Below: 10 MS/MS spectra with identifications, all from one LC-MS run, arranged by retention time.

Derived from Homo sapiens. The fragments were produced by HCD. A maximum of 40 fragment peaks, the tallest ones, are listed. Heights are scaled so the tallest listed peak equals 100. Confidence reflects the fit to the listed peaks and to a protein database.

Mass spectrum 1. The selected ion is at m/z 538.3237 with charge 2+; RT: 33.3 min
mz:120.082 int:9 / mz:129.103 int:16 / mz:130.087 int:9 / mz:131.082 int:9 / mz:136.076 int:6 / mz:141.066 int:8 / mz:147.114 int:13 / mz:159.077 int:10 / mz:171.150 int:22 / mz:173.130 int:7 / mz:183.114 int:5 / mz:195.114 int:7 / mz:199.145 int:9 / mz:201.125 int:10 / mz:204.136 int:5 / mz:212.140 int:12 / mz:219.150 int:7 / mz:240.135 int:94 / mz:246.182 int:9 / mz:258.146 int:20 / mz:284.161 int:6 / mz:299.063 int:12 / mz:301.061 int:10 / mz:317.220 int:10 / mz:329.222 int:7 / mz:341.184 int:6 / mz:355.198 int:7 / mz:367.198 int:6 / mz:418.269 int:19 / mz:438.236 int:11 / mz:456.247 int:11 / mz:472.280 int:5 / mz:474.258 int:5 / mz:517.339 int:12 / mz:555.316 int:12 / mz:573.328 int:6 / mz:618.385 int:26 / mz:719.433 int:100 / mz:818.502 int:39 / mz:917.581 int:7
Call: GTVVTTVTAVK 0.99
Stretches of unproven order: G1-T2
Assigned peaks:
* 147.114 = y1
* 246.182 = y2
* 317.220 = y3
* 418.269 = y4
* 517.339 = y5
* 618.385 = y6
* 719.433 = y7
* 818.502 = y8
* 159.077 = b2
* 258.146 = b3
* 129.103 = y1-H2O
* 130.087 = y1-NH3
* 141.066 = b2-H2O
* 240.135 = b3-H2O
* 131.082 = a2
* 171.150 = int. VV-CO
* 173.130 = int. TV-CO
* 183.114 = int. TV-H2O
* 199.145 = int. VV
* 201.125 = int. TV

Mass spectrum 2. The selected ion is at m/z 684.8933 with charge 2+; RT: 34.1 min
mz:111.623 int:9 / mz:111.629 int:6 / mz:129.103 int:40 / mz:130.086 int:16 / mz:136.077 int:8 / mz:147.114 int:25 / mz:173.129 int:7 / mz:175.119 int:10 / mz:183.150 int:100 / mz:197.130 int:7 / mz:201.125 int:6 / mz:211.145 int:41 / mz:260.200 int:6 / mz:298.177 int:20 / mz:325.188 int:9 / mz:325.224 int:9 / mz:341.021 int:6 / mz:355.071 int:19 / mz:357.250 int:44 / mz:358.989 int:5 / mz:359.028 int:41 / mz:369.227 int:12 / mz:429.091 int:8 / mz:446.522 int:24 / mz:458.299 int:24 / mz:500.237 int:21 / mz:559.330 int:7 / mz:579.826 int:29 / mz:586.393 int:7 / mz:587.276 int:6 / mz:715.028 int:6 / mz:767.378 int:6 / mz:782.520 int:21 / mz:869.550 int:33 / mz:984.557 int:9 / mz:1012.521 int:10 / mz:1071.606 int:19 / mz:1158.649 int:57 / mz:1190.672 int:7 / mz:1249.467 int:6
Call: PLSSDSPVKTPIK 0.99
Stretches of unproven order: P1-L2, P7-V8
Assigned peaks:
* 147.114 = y1
* 260.200 = y2
* 357.250 = y3
* 458.299 = y4
* 586.393 = y5
* 782.520 = y7
* 869.550 = y8
* 984.557 = y9
* 1071.606 = y10
* 1158.649 = y11
* 579.826 = y11^2
* 211.145 = b2
* 298.177 = b3
* 500.237 = b5
* 587.276 = b6
* 1012.521 = b10
* 129.103 = y1-H2O
* 130.086 = y1-NH3
* 183.150 = a2
* 173.129 = int. LS-CO
* 197.130 = int. PV
* 201.125 = int. LS
* 325.224 = int. PVK

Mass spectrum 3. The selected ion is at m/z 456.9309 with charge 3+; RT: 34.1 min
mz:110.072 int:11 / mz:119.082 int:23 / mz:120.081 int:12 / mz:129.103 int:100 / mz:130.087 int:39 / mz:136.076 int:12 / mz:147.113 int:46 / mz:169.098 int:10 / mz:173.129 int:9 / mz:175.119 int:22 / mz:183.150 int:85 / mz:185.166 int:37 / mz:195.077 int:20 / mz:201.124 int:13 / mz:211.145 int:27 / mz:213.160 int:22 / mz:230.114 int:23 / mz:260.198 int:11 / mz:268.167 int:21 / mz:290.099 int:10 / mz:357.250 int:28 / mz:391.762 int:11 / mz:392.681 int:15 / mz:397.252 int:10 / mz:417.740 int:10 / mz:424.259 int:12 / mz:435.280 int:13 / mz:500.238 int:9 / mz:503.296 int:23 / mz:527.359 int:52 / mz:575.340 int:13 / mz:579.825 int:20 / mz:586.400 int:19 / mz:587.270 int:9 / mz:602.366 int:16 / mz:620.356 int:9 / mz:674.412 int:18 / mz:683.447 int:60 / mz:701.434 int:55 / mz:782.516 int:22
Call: PLSSDSPVKTPIK 0.99
Stretches of unproven order: P1-L2, S3-D5, P7-V8, K9-T10
Assigned peaks:
* 147.113 = y1
* 260.198 = y2
* 357.250 = y3
* 586.400 = y5
* 782.516 = y7
* 391.762 = y7^2
* 435.280 = y8^2
* 579.825 = y11^2
* 211.145 = b2
* 500.238 = b5
* 587.270 = b6
* 129.103 = y1-H2O
* 130.087 = y1-NH3
* 183.150 = a2
* 290.099 = int. SSD

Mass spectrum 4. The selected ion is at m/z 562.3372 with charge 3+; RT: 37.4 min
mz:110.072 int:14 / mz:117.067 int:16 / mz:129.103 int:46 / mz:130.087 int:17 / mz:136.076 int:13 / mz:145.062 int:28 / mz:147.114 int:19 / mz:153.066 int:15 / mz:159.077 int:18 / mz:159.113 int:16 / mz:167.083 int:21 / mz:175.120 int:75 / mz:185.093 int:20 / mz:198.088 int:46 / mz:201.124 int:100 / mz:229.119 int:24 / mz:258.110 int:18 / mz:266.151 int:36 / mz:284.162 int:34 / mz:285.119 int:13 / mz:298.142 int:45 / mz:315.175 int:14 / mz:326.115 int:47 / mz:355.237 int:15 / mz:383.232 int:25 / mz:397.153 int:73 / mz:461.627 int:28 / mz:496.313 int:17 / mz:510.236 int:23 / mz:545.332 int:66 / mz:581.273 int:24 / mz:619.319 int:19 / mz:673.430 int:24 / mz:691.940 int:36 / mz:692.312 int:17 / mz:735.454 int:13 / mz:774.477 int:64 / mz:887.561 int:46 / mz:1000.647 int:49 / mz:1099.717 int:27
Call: GSASPSVVLITKPTTVK 0.99
Stretches of unproven order: G1-S2, P5-V7, P13-V16
Assigned peaks:
* 147.114 = y1
* 545.332 = y5
* 673.430 = y6
* 774.477 = y7
* 887.561 = y8
* 1000.647 = y9
* 1099.717 = y10
* 691.940 = y13^2
* 735.454 = y14^2
* 145.062 = b2
* 129.103 = y1-H2O
* 130.087 = y1-NH3
* 198.088 = b3-H2O
* 285.119 = b4-H2O
* 117.067 = a2
* 266.151 = int. PSV-H2O
* 284.162 = int. PSV
* 383.232 = int. PSVV
* 496.313 = int. PSVVL

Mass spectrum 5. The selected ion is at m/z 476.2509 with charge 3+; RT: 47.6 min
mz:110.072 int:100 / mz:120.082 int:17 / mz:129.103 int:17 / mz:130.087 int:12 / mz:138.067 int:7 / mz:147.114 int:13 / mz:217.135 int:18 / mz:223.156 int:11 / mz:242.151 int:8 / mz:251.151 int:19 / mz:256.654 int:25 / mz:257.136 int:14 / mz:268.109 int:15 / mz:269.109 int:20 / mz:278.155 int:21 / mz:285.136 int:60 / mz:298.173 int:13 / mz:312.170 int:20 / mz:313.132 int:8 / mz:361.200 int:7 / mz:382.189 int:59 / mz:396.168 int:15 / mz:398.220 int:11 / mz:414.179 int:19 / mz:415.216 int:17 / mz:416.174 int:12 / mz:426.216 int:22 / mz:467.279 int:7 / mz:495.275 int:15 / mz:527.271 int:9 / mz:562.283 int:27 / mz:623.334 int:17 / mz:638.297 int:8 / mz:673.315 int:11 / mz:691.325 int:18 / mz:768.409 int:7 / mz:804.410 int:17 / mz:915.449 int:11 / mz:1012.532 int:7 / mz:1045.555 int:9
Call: PFHLQLEFHMK 0.99
Stretches of unproven order: P1-H3
Assigned peaks:
* 147.114 = y1
* 278.155 = y2
* 415.216 = y3
* 562.283 = y4
* 691.325 = y5
* 804.410 = y6
* 1045.555 = y8
* 382.189 = b3
* 495.275 = b4
* 623.334 = b5
* 312.170 = b5^2
* 1012.532 = b8
* 129.103 = y1-H2O
* 130.087 = y1-NH3
* 673.315 = y5-H2O
* 915.449 = y7-NH3
* 217.135 = a2
* 467.279 = a4
* 223.156 = int. HL-CO
* 242.151 = int. LQ
* 251.151 = int. HL
* 269.109 = int. HM
* 285.136 = int. FH
* 396.168 = int. EFH-H2O
* 398.220 = int. FHL
* 414.179 = int. EFH
* 110.072 = immonium H
* 120.082 = immonium F

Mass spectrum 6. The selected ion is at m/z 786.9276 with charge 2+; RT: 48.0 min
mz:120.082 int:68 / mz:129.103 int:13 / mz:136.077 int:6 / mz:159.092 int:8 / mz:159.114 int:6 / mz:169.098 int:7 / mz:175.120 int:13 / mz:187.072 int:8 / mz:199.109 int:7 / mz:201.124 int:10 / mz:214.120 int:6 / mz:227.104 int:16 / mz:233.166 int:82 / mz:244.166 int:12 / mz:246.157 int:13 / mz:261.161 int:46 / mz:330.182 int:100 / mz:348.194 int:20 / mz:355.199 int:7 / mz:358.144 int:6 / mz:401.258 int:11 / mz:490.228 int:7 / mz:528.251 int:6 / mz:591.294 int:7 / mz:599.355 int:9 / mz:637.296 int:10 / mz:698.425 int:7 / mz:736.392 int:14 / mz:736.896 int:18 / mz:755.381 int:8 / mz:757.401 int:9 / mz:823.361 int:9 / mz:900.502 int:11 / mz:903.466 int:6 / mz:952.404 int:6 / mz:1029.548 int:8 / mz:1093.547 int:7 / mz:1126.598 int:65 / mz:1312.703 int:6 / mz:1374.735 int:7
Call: FISVPEMAVNIQPK 0.99
Stretches of unproven order: F1-I2, M7-A8, N10-Q12, P13-K14
Assigned peaks:
* 244.166 = y2
* 599.355 = y5
* 698.425 = y6
* 900.502 = y8
* 1029.548 = y9
* 1126.598 = y10
* 1312.703 = y12
* 261.161 = b2
* 348.194 = b3
* 129.103 = y1-H2O
* 355.199 = y3-NH3
* 330.182 = b3-H2O
* 233.166 = a2
* 199.109 = int. PE-CO
* 201.124 = int. IS
* 214.120 = int. VN
* 227.104 = int. PE
* 358.144 = int. PEM
* 528.251 = int. PEMAV
* 120.082 = immonium F

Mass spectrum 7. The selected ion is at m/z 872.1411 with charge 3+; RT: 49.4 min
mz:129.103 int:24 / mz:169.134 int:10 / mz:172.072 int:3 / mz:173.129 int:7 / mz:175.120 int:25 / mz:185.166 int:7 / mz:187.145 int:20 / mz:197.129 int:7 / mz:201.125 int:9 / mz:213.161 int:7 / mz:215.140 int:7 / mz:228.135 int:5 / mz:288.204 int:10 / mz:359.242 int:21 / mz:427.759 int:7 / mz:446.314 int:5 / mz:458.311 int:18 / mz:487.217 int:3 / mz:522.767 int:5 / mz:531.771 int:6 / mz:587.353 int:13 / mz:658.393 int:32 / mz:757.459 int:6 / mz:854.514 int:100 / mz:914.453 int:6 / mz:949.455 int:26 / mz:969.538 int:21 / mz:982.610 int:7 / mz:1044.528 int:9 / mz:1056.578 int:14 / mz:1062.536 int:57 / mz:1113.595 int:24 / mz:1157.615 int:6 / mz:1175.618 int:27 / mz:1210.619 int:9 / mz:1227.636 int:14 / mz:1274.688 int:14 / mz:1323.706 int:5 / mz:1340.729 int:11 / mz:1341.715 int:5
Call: KTLSSSDTELLVLNGSDPVAEVAIR 0.99
Stretches of unproven order: K1-E9
Assigned peaks:
* 175.120 = y1
* 288.204 = y2
* 359.242 = y3
* 458.311 = y4
* 587.353 = y5
* 658.393 = y6
* 757.459 = y7
* 854.514 = y8
* 427.759 = y8^2
* 969.538 = y9
* 1056.578 = y10
* 1113.595 = y11
* 1227.636 = y12
* 1340.729 = y13
* 949.455 = b9
* 1062.536 = b10
* 531.771 = b10^2
* 1175.618 = b11
* 1274.688 = b12
* 1210.619 = y12-NH3
* 1323.706 = y13-NH3
* 1044.528 = b10-H2O
* 522.767 = b10-H2O^2
* 1157.615 = b11-H2O
* 169.134 = int. PV-CO
* 172.072 = int. NG
* 173.129 = int. LS-CO
* 185.166 = int. LV-CO
* 187.145 = int. TL-CO
* 197.129 = int. PV
* 201.125 = int. LS
* 213.161 = int. LV
* 215.140 = int. TL
* 228.135 = int. LN

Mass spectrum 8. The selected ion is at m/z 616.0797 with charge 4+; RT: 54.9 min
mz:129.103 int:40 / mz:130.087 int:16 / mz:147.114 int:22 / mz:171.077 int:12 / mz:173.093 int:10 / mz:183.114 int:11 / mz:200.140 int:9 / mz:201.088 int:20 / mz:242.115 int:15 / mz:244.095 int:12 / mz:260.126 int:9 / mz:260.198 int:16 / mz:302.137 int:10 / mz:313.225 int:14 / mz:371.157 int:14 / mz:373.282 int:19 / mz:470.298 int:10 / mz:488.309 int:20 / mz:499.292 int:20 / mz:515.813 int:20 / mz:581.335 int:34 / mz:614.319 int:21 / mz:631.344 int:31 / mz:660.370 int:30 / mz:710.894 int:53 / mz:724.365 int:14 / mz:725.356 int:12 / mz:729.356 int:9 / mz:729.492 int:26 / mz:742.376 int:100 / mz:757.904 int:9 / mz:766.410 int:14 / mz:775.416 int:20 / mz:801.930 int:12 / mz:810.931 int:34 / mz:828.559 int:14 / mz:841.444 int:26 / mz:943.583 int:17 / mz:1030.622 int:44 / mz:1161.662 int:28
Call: KALGEDQVAETSAMSDVLKDILK 0.99
Stretches of unproven order: K1-A2, G4-E5, S12-A13, L18-K19
Assigned peaks:
* 147.114 = y1
* 260.198 = y2
* 373.282 = y3
* 488.309 = y4
* 729.492 = y6
* 828.559 = y7
* 943.583 = y8
* 1030.622 = y9
* 515.813 = y9^2
* 1161.662 = y10
* 581.335 = y10^2
* 660.370 = y12^2
* 710.894 = y13^2
* 775.416 = y14^2
* 810.931 = y15^2
* 200.140 = b2
* 313.225 = b3
* 499.292 = b5
* 614.319 = b6
* 742.376 = b7
* 841.444 = b8
* 129.103 = y1-H2O
* 130.087 = y1-NH3
* 470.298 = y4-H2O
* 766.410 = y14-H2O^2
* 801.930 = y15-H2O^2
* 183.114 = b2-NH3
* 724.365 = b7-H2O
* 725.356 = b7-NH3
* 173.093 = int. AE-CO
* 201.088 = int. AE
* 242.115 = int. TSA-H2O
* 244.095 = int. DQ
* 260.126 = int. TSA
* 302.137 = int. AET

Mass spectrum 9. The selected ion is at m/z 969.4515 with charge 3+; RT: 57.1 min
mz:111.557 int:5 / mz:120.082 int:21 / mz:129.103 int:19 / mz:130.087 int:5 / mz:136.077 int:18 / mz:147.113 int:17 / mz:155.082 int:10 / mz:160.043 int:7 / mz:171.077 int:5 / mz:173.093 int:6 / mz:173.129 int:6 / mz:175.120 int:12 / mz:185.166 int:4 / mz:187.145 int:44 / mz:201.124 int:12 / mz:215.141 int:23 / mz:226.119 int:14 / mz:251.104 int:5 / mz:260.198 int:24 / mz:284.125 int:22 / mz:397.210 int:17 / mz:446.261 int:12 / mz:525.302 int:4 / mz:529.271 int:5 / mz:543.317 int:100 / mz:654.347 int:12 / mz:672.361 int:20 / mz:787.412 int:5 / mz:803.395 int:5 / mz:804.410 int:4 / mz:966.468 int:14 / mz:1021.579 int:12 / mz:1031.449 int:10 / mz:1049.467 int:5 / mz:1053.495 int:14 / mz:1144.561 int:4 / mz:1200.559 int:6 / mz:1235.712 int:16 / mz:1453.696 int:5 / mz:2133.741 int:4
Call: [Acetyl]-LTSGSAC[Carbamidomethyl]GSSVLGSVTAEFSYMEPGELK 0.90
Stretches of unproven order: L1-V11, L12-E18, G25-E26
Assigned peaks:
* 147.113 = y1
* 260.198 = y2
* 446.261 = y4
* 543.317 = y5
* 672.361 = y6
* 803.395 = y7
* 966.468 = y8
* 1053.495 = y9
* 1200.559 = y10
* 1049.467 = b11
* 129.103 = y1-H2O
* 130.087 = y1-NH3
* 525.302 = y5-H2O
* 654.347 = y6-H2O
* 1031.449 = b11-H2O
* 155.082 = int. PG
* 173.093 = int. TA
* 173.129 = int. VT-CO
* 201.124 = int. VT
* 251.104 = int. SY
* 284.125 = int. EPG
* 397.210 = int. PGEL
* 120.082 = immonium F
* 136.077 = immonium Y

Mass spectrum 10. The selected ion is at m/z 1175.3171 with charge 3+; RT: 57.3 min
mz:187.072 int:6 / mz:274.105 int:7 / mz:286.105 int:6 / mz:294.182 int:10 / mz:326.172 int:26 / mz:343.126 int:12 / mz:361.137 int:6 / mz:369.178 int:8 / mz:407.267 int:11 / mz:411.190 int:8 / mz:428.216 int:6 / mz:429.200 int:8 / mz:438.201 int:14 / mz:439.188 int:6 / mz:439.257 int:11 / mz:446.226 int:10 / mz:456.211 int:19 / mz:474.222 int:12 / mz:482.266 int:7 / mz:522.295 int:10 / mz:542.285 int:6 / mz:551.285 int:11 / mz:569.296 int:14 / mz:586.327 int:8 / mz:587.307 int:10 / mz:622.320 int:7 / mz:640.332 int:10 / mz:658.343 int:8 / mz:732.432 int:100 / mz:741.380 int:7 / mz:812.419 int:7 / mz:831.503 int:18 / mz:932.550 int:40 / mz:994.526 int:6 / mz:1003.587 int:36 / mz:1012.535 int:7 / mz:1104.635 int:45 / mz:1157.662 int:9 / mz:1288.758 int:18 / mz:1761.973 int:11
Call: NAKSKELHLQISEAGRSSEGLLATATVPLDLFK 0.90
Stretches of unproven order: N1-R16, S17-L21, L22-A23, P28-L29, F32-K33
Assigned peaks:
* 294.182 = y2
* 407.267 = y3
* 522.295 = y4
* 732.432 = y6
* 831.503 = y7
* 932.550 = y8
* 1003.587 = y9
* 1104.635 = y10
* 1288.758 = y12
* 1761.973 = y17
* 1157.662 = y11-H2O
* 187.072 = int. EG
* 274.105 = int. SEG
* 326.172 = int. PLD
* 361.137 = int. SSEG
* 439.257 = int. PLDL
* 586.327 = int. PLDLF